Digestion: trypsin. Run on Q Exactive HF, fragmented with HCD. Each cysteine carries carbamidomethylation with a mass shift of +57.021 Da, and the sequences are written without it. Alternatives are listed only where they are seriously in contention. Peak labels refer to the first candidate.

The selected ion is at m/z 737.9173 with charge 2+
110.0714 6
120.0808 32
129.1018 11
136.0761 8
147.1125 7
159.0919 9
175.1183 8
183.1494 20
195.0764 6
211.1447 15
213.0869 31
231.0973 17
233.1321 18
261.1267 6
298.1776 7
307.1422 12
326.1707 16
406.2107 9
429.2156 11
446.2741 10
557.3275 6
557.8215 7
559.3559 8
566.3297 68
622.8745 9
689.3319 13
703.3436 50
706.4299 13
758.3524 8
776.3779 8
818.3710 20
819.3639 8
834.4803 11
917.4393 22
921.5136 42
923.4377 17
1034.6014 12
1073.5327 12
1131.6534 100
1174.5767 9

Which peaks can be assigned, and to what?
1131.6534	y10
566.3297	y10²⁺
921.5136	y8
120.0808	imm(F)
213.0869	b2-H2O
183.1494	int IP-CO
231.0973	b2
326.1707	b3-H2O
211.1447	int IP
706.4299	y6
1034.6014	y9
834.4803	y7
446.2741	y4
622.8745	y11²⁺
559.3559	y5
175.1183	y1
298.1776	int PLS
557.8215	y10-NH3²⁺
557.3275	y10-H2O²⁺

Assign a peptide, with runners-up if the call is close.
#1 ETIPLSQFISALR (99%)
Probable second peptide in the scan: M(ox)LPM(ox)AISFITGVVDPAEVCK/3 at m/z 737.37, with y1 147.1125, b2 261.1267, y2 307.1422, y3 406.2107, b6 689.3319, y6 703.3436, y7 818.3710, y8 917.4393, b8 923.4377, y10 1073.5327, y11 1174.5767